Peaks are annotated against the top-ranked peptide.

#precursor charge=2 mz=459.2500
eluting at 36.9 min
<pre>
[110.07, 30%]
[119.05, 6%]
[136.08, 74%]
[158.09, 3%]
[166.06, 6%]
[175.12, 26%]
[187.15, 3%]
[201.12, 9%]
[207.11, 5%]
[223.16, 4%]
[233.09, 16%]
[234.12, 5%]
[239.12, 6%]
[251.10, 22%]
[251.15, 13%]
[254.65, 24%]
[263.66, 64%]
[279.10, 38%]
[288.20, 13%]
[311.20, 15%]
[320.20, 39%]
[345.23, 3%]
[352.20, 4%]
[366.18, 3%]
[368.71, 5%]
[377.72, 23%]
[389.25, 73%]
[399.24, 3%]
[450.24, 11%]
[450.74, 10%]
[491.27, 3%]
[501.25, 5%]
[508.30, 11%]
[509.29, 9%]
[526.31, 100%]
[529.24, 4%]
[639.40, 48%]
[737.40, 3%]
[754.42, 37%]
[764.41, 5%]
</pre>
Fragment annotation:
Imm-H	110.07
Imm-Y	136.08
y1-NH3+	158.09
y1+	175.12
internal IH-CO	223.16
internal HT	239.12
a2+	251.10
internal IH	251.15
y4-H2O++	254.65
y4++	263.66
b2+	279.10
y2+	288.20
y5-H2O++	311.20
y5++	320.20
internal IHT	352.20
internal DIH	366.18
y6-H2O++	368.71
y6++	377.72
y3+	389.25
precursor-H2O++	450.24
precursor-NH3++	450.74
a4+	501.25
y4-H2O+	508.30
y4-NH3+	509.29
y4+	526.31
b4+	529.24
y5+	639.40
y6-NH3+	737.40
y6+	754.42
Peptide: YDIHTLR [99%]
Modified residues: none
Formula: C41H64N12O12
Theoretical neutral mass: 916.4767 Da
Intensity explained: 92%
Organism: Homo sapiens

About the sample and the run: Sample source (organism): Homo sapiens. For these spectra the fragmentation method was HCD.